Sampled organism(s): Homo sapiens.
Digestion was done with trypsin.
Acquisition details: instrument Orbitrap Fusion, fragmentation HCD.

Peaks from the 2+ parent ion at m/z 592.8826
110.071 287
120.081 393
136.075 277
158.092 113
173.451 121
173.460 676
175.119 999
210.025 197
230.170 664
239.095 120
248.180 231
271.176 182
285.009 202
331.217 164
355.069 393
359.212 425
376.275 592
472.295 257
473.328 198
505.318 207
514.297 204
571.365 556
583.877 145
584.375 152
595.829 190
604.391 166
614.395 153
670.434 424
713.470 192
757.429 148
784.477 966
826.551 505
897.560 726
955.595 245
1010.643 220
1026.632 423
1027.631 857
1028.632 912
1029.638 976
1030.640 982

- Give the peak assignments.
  {"175.119": "y1 +R", "614.395": "y5", "713.470": "y6 +V", "826.551": "y7 +L", "359.212": "b1 +(+229.16)-E", "472.295": "b2 +L", "571.365": "b3 +V", "670.434": "b4 +V", "784.477": "b5 +N", "897.560": "b6 +L", "1010.643": "b7 +L", "158.092": "y1-17", "271.176": "y2-17", "331.217": "a1", "583.877": "precursor-18^2+", "230.170": "intact tag", "584.375": "precursor-18^2+ M+1"}

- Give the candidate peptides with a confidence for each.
  - (+229.16)-ELVVNLLR (prob. 99%)

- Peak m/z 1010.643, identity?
  That's b7 at m/z 1010.643, in other words the first 7 residues (ELVVNLL), charge 1+.

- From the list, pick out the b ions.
  b1, b2, b3, b4, b5, b6 and b7.

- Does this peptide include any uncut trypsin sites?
  Zero missed sites.

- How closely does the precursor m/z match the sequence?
  Error +1.3 ppm vs. calculated m/z 592.8819.